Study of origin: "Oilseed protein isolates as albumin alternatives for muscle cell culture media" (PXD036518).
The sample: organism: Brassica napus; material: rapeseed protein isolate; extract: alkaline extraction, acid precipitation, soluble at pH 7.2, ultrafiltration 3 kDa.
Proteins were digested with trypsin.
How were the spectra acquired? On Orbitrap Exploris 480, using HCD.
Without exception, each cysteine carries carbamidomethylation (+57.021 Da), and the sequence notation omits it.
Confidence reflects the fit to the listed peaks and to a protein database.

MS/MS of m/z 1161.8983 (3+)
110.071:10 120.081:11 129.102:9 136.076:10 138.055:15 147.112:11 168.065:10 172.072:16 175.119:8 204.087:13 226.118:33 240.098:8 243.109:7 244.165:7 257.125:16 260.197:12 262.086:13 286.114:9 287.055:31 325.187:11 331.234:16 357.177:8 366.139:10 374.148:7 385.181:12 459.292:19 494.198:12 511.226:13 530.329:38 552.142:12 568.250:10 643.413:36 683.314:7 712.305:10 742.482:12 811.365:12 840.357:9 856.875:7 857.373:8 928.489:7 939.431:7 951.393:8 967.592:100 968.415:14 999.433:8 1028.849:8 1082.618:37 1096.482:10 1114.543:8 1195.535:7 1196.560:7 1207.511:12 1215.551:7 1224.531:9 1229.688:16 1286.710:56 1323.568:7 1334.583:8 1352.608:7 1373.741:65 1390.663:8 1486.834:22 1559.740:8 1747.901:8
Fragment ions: y1+ +K 147.112; y2+ +L 260.197; y3+ +A 331.234; y4+ +Q 459.292; y5+ +A 530.329; y6+ +L 643.413; y7+ +V 742.482; y9+ +PQ 967.592; y10+ +D 1082.618; y11+ +F 1229.688; y12+ +G 1286.710; y13+ +S 1373.741; y14+ +L 1486.834; y16+ +NM[+15.9949] 1747.901; b2+ +GN 172.072; b3+ +N 286.114; b5+ +PQ 511.226; b6+ +G 568.250; b8+ +GS 712.305; b9+ +Q 840.357; b10+ +Q 968.415; b11+ +Q 1096.482; b12+ +Q 1224.531; y1-H2O+ 129.102; b4-NH3+ 366.139; b5-NH3+ 494.198; b10-NH3+ 951.393; b12-NH3+ 1207.511; b13-H2O+ 1334.583; int(PQ) 226.118; int(QN) 243.109; int(QQ) 257.125; int(NM[+15.9949]) 262.086; int(PQV) 325.187; int(QQQ) 385.181; F immonium 120.081
Shortlist: {"GNNPQGGSQQQQQQQQNM[+15.9949]LSGFDPQVLAQALK": "99%"}
PTMs: oxidation on M18 | Formula: C144H231N47O52S | Theoretical neutral mass: 3482.6597 Da | Intensity explained: 73% | Precursor neutral mass: 3482.673 Da